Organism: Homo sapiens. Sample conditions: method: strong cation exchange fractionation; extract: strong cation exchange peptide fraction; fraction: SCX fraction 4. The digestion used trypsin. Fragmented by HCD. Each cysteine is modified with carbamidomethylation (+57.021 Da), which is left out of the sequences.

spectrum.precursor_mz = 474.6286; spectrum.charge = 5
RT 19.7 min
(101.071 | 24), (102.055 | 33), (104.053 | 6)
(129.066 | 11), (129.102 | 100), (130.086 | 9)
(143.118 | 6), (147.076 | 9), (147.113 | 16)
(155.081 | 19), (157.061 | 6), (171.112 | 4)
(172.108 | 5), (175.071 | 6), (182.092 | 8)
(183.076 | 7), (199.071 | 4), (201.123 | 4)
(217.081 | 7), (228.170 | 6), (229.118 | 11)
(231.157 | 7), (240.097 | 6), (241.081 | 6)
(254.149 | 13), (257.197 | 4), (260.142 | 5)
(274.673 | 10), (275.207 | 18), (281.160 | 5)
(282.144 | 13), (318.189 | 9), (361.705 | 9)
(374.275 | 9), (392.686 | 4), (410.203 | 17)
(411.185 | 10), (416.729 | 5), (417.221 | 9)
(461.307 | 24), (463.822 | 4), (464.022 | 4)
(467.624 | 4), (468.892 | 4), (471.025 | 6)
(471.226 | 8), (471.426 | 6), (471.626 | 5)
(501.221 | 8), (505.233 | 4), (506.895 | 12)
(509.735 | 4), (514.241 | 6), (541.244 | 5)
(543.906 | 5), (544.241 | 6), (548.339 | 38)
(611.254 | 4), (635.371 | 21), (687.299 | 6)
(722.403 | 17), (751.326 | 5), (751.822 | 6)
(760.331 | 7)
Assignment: QAVEMKN[+0.9840]DKSEEEQSSSSVKK
ID confidence: fair
Lower-ranked matches: QAVEMKNDKSEEEQ[+0.9840]SSSSVKK [speculative]
The fragments leave the site open.
Precursor neutral mass: 2368.107 Da
Identified fragments for the leading candidate:
(101.071 | 24) a1, (102.055 | 33) imm E, (104.053 | 6) imm M
(129.066 | 11) ?, (129.102 | 100) y1-H2O, (130.086 | 9) y1-NH3
(143.118 | 6) internal AV-CO, (147.076 | 9) internal SS-CO, (147.113 | 16) y1
(155.081 | 19) ?, (157.061 | 6) internal SS-H2O, (171.112 | 4) internal AV
(172.108 | 5) a2, (175.071 | 6) internal SS, (182.092 | 8) b2-H2O
(183.076 | 7) b2-NH3, (199.071 | 4) internal SE-H2O, (201.123 | 4) internal VE-CO
(217.081 | 7) internal SE, (228.170 | 6) internal VK, (229.118 | 11) internal VE
(231.157 | 7) y4++, (240.097 | 6) ?, (241.081 | 6) ?
(254.149 | 13) ?, (257.197 | 4) y2-H2O, (260.142 | 5) internal MK
(274.673 | 10) y5++, (275.207 | 18) y2, (281.160 | 5) b3-H2O
(282.144 | 13) b3-NH3, (318.189 | 9) y6++, (361.705 | 9) y7++
(374.275 | 9) y3, (392.686 | 4) b7-H2O++, (410.203 | 17) b4-H2O
(411.185 | 10) b4-NH3, (416.729 | 5) y8-H2O++, (417.221 | 9) y8-NH3++
(461.307 | 24) y4, (463.822 | 4) ?, (464.022 | 4) ?
(467.624 | 4) ?, (468.892 | 4) ?, (471.025 | 6) prec-H2O^5
(471.226 | 8) prec-NH3^5, (471.426 | 6) prec-NH3^5 isotope, (471.626 | 5) prec-NH3^5 2nd isotope
(501.221 | 8) ?, (505.233 | 4) ?, (506.895 | 12) ?
(509.735 | 4) ?, (514.241 | 6) b9-H2O++, (541.244 | 5) b5-H2O
(543.906 | 5) ?, (544.241 | 6) ?, (548.339 | 38) y5
(611.254 | 4) ?, (635.371 | 21) y6, (687.299 | 6) b12-NH3++
(722.403 | 17) y7, (751.326 | 5) b13-H2O++, (751.822 | 6) b13-NH3++
(760.331 | 7) b13++